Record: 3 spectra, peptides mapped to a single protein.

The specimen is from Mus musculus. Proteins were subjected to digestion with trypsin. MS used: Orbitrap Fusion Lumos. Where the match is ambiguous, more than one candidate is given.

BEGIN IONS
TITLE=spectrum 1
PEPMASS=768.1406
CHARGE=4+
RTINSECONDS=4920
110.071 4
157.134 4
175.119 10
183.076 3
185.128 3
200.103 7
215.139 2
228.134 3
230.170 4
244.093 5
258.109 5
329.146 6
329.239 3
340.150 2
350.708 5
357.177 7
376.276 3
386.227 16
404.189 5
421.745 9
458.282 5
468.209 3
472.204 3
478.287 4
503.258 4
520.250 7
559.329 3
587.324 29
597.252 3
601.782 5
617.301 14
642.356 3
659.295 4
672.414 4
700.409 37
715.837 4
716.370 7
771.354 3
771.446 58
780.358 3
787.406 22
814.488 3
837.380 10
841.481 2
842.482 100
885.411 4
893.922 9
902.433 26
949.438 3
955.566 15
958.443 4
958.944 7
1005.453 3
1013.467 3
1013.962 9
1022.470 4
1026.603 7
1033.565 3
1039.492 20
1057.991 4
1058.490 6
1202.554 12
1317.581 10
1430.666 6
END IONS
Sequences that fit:
1. [+229.1629]-VEQ[+0.9840]IAAIAQELNELDYHDAVNVNDR (99%)
Identified fragments:
- 110.071: imm. H
- 157.134: internal-IA-CO
- 175.119: y1
- 185.128: internal-IA
- 200.103: internal-AQ
- 228.134: internal-LN
- 230.170: tag ion
- 244.093: internal-NE
- 258.109: internal-QE
- 329.146: internal-AQE
- 329.239: b1
- 357.177: internal-ELN
- 404.189: y3
- 458.282: b2
- 472.204: internal-NELD
- 503.258: y4
- 520.250: y9²⁺
- 559.329: a3
- 587.324: b3
- 601.782: y10²⁺
- 617.301: y5
- 659.295: y11²⁺
- 672.414: a4
- 700.409: b4
- 715.837: y12²⁺
- 716.370: y6
- 771.354: y13-H2O²⁺
- 771.446: b5
- 780.358: y13²⁺
- 787.406: y7
- 814.488: a6
- 837.380: y14²⁺
- 842.482: b6
- 885.411: y8-NH3
- 893.922: y15²⁺
- 902.433: y8
- 949.438: y16-H2O²⁺
- 955.566: b7
- 958.443: y16²⁺
- 958.944: y16²⁺+i
- 1013.467: y17-H2O²⁺
- 1013.962: y17-NH3²⁺
- 1022.470: y17²⁺
- 1026.603: b8
- 1039.492: y9
- 1057.991: y18²⁺
- 1058.490: y18²⁺+i
- 1202.554: y10
- 1317.581: y11
- 1430.666: y12

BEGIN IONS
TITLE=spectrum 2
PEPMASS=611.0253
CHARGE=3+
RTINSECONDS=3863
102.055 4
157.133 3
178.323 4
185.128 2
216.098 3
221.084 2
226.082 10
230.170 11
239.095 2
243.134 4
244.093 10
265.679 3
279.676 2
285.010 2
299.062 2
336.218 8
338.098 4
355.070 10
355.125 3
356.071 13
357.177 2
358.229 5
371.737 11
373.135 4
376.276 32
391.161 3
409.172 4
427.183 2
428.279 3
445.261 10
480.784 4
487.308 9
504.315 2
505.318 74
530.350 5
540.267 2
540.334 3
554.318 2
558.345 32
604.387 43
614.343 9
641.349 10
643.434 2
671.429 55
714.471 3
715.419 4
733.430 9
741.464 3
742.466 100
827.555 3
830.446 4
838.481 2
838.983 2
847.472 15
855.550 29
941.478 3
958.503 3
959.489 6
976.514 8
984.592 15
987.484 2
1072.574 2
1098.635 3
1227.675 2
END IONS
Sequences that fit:
1. [+229.1629]-QSILAIQ[+0.9840]NEVEK[+229.1629] (99%)
Identified fragments:
- 102.055: imm. E
- 157.133: internal-LA-CO
- 185.128: internal-LA
- 216.098: internal-Q[+0.9840]N-CO
- 230.170: tag ion
- 243.134: internal-IQ[+0.9840]
- 244.093: internal-Q[+0.9840]N
- 355.125: internal-Q[+0.9840]NE-H2O
- 357.177: internal-IQ[+0.9840]N
- 358.229: b1
- 373.135: internal-Q[+0.9840]NE
- 376.276: y1
- 445.261: b2
- 487.308: y2-H2O
- 505.318: y2
- 530.350: a3
- 540.334: b3-H2O
- 558.345: b3
- 604.387: y3
- 643.434: a4
- 671.429: b4
- 714.471: a5
- 715.419: y4-H2O
- 733.430: y4
- 742.466: b5
- 827.555: a6
- 830.446: y5-NH3
- 847.472: y5
- 855.550: b6
- 958.503: y6-H2O
- 959.489: y6-NH3
- 976.514: y6
- 984.592: b7
- 1072.574: y7-NH3
- 1098.635: b8
- 1227.675: b9

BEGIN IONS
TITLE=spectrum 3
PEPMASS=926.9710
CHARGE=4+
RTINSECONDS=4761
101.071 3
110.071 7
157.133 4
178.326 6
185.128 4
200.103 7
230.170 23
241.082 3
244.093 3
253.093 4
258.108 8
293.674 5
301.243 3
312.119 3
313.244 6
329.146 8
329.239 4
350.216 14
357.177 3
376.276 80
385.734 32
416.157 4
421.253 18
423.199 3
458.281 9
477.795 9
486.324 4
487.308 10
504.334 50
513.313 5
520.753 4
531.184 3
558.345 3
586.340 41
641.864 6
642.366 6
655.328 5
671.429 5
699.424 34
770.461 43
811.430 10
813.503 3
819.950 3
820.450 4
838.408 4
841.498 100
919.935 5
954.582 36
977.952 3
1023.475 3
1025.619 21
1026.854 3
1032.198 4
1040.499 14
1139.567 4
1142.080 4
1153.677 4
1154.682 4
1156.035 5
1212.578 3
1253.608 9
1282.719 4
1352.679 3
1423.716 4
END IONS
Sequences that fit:
1. [+229.1629]-VEQIAAIAQELNELDYHDAVNVNDRC[+47.9847]QK[+229.1629] (90%)
Identified fragments:
- 101.071: imm. Q
- 110.071: imm. H
- 157.133: internal-IA-CO
- 185.128: internal-IA
- 200.103: internal-AQ
- 230.170: tag ion
- 244.093: internal-NE
- 253.093: internal-HD
- 258.108: internal-EQ
- 301.243: a1
- 329.146: internal-AQE
- 329.239: b1
- 357.177: internal-ELN
- 376.276: y1
- 416.157: internal-DYH
- 423.199: internal-HDAV
- 458.281: b2
- 486.324: y2-H2O
- 487.308: y2-NH3
- 504.334: y2
- 520.753: y6²⁺
- 531.184: internal-DYHD
- 558.345: a3
- 586.340: b3
- 655.328: y3
- 671.429: a4
- 699.424: b4
- 770.461: b5
- 811.430: y4
- 813.503: a6
- 838.408: y12²⁺
- 841.498: b6
- 919.935: y13²⁺
- 954.582: b7
- 1023.475: y6-NH3
- 1025.619: b8
- 1040.499: y6
- 1139.567: y7
- 1153.677: b9
- 1154.682: b9+i
- 1253.608: y8
- 1282.719: b10
- 1352.679: y9
- 1423.716: y10

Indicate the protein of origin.
Alpha-actinin-2 (Actn2, Q9JI91).

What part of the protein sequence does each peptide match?
VEQIAAIAQELNELDYHDAVNVNDR (458-482), VEQIAAIAQELNELDYHDAVNVNDRCQK (458-485), QSILAIQNEVEK (573-584).

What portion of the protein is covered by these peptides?
4% of the protein: 40 of 894 residues.